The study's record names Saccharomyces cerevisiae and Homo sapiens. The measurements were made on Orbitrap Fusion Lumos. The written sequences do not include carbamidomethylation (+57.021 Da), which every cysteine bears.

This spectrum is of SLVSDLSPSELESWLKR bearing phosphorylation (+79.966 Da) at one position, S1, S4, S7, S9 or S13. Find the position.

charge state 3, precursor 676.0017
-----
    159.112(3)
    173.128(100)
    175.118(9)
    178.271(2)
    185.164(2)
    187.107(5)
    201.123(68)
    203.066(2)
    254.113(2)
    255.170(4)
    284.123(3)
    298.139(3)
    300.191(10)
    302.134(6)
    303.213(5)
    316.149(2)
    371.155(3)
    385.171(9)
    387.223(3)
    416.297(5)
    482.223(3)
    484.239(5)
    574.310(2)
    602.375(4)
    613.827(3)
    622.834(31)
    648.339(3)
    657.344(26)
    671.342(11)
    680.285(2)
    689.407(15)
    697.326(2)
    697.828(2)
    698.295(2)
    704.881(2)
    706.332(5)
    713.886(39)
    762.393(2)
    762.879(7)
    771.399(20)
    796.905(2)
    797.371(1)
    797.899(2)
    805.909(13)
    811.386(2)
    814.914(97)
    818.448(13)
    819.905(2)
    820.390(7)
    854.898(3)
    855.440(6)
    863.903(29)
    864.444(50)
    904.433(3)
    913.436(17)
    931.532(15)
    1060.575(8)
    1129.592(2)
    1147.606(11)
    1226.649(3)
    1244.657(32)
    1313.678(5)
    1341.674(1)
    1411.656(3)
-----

A modification at S7 accounts for y(10)^2+ at 622.834, y(9) at 1147.606 and y(10) at 1244.657, whereas one at S9 does not. The ion evidence from y(11)^2+ at 706.332, y(12)^2+ at 762.879 and y(13)^2+ at 820.390 matches a modified S7 and not a modification on S4. Checked against b(2) at 201.123, y(14)^2+ at 863.903 and y(15)^2+ at 913.436: S7 fits, no fit for S1. site: S7 | peptide: SLVSDLS[Phospho]PSELESWLKR.

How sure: 99%
Fragment ions: y(1) = 175.118; y(2) = 303.213; y(3) = 416.297; y(4) = 602.375; y(5) = 689.407; y(6) = 818.448; y(7) = 931.532; y(8) = 1060.575; y(9) = 1147.606; y(9)^2+ = 574.310; y(10) = 1244.657; y(10)^2+ = 622.834; y(11) = 1411.656; y(11)^2+ = 706.332; y(12)^2+ = 762.879; y(13)^2+ = 820.390; y(14)^2+ = 863.903; y(15)^2+ = 913.436; b(2) = 201.123; b(3) = 300.191; b(4) = 387.223; y(9)-H2O = 1129.592; y(10)-H2O = 1226.649; y(10)-H2O^2+ = 613.827; y(11)-H3PO4 = 1313.678; y(11)-H3PO4^2+ = 657.344; y(11)-H2O^2+ = 697.326; y(12)-H3PO4^2+ = 713.886; y(13)-H3PO4^2+ = 771.399; y(13)-H2O^2+ = 811.386; y(14)-H3PO4^2+ = 814.914; y(14)-H2O^2+ = 854.898; y(15)-H3PO4^2+ = 864.444; y(15)-H2O^2+ = 904.433; b(5)-H2O = 484.239; a(2) = 173.128; internal-VS-CO = 159.112; internal-VS = 187.107; internal-SD = 203.066; internal-VSD-H2O = 284.123; internal-SDL-H2O = 298.139; internal-VSD = 302.134; internal-SDL = 316.149; y(11)-H2O^2+ M+1 = 697.828